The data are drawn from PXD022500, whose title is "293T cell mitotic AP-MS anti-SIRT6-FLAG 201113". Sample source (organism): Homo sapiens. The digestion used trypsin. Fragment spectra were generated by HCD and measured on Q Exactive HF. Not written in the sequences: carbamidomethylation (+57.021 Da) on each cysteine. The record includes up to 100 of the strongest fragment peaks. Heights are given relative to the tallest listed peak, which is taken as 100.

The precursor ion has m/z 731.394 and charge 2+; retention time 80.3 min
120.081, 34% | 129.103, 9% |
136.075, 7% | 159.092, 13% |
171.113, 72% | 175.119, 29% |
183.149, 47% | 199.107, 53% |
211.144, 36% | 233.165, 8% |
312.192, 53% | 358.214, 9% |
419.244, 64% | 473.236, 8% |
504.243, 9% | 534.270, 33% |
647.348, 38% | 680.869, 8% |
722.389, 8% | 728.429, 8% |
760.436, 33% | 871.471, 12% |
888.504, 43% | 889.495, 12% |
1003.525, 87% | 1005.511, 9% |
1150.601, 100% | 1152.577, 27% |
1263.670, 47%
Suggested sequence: TPLFDQIIDMLR (confident)
Calculated mass: 1460.7697 Da | Matched intensity: 90% | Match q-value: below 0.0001 | Protein: Delta-1-pyrroline-5-carboxylate synthase (ALDH18A1, P54886) | Position in protein: 627-638 | Species: Homo sapiens | Observed mass: 1460.773 Da
Explained peaks:
  1150.601 y9
  1003.525 y8
  171.113 a2
  419.244 y3
  199.107 b2
  312.192 b3
  1263.670 y10
  183.149 int PL-CO
  888.504 y7
  647.348 y5
  211.144 int PL
  120.081 F immonium
  760.436 y6
  534.270 y4
  175.119 y1
  871.471 y7-NH3
  358.214 int PLF
  504.243 int LFDQ
  722.389 prec-H2O 2+
  473.236 int PLFD
  680.869 y11 2+